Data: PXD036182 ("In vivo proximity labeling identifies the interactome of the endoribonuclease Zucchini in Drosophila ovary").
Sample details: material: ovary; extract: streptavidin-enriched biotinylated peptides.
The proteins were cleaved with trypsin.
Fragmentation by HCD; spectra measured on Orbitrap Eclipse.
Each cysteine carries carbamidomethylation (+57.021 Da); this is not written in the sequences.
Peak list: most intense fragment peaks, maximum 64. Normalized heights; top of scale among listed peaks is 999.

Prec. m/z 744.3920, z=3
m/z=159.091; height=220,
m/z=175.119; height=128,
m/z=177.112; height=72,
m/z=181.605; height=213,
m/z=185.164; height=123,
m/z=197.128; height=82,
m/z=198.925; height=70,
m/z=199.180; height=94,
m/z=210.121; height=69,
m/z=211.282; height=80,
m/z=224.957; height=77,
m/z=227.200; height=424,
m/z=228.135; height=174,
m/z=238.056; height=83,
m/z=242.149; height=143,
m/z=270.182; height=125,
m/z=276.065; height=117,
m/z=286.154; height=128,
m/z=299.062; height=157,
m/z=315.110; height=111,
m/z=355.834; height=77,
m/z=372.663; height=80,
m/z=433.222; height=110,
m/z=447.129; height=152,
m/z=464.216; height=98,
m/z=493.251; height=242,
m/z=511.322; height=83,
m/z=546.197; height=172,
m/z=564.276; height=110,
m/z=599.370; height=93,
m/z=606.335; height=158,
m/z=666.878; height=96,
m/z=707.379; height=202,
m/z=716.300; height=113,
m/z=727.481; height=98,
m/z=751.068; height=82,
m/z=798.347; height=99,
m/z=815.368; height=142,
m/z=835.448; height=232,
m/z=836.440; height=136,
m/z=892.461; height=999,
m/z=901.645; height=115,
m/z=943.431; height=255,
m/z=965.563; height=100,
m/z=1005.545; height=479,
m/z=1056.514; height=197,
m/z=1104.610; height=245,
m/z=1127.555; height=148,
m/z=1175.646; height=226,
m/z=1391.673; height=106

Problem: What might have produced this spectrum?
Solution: DCGNVGLVQIAVLGQTIFGNR
Match confidence: firm, 99%
Could also be: none

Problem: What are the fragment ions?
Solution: y1 at 175.119 | VQ internal at 228.135 | QI internal at 242.149 | VGL internal at 270.182 | b2 at 276.065 | b4 at 447.129 | y4 at 493.251 | b5 at 546.197 | y5 at 606.335 | y6 at 707.379 | b7 at 716.300 | b8-NH3 at 798.347 | b8 at 815.368 | y7 at 835.448 | y8 at 892.461 | b9 at 943.431 | y9 at 1005.545 | b10 at 1056.514 | y10 at 1104.610 | b11 at 1127.555 | y11 at 1175.646

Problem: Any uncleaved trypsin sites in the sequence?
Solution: The peptide contains none.

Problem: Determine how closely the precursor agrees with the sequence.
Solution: Expected m/z 744.3916; deviation +0.6 ppm.

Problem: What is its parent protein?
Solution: Dual E2 ubiquitin-conjugating enzyme/E3 ubiquitin-protein ligase BIRC6 (Bruce, A0A0B4KG50), residues 3337 to 3357.